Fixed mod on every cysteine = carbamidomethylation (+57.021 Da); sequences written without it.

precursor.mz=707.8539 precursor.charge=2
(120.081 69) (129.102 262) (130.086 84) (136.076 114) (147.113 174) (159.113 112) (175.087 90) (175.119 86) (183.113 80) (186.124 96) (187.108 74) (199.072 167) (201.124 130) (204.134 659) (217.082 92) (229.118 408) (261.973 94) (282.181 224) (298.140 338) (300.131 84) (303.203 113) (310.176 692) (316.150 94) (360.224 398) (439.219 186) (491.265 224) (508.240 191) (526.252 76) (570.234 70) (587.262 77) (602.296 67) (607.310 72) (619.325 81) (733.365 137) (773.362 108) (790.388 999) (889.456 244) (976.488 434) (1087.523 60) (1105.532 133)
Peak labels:
790.388,y8
310.176,b3
204.134,y2
976.488,y10
229.118,int. VE
360.224,y4
298.140,int. VES-H2O
129.102,y1-H2O
889.456,y9
282.181,a3
491.265,y5
508.240,b5-H2O
439.219,b4
147.113,y1
199.072,int. ES-H2O
733.365,y7
1105.532,y11
201.124,int. VE-CO
303.203,y3
773.362,y8-NH3
186.124,y2-H2O
316.150,int. VES
217.082,int. ES
130.086,y1-NH3
300.131,int. GNQ
619.325,y6
183.113,a2
526.252,b5
187.108,y2-NH3
607.310,b6-H2O
602.296,y6-NH3
1087.523,y11-H2O
Peptide: (pyro)-QVVESVGNQMGVGK
P(correct): 99%
PTMs: cyclisation to pyroglutamate on the N-terminus
Calculated monoisotopic mass: 1413.6922 Da
Precursor error: +0.7 ppm
Backbone bonds with an ion: 11 of 13
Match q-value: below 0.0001
Protein match: Serine/threonine-protein kinase RIO2 (RIOK2, Q9BVS4)
Observed mass: 1413.693 Da
Stretches of unproven order: Q1-V3

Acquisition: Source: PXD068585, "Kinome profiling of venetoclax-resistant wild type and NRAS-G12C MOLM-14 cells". The specimen is from Homo sapiens. Recorded for this sample: strain: MOLM-14; material: cells; genotype: NRAS G12C; extract: multiplexed kinase inhibitor bead enrichment. Protease used: trypsin. These are HCD spectra acquired on Q Exactive HF.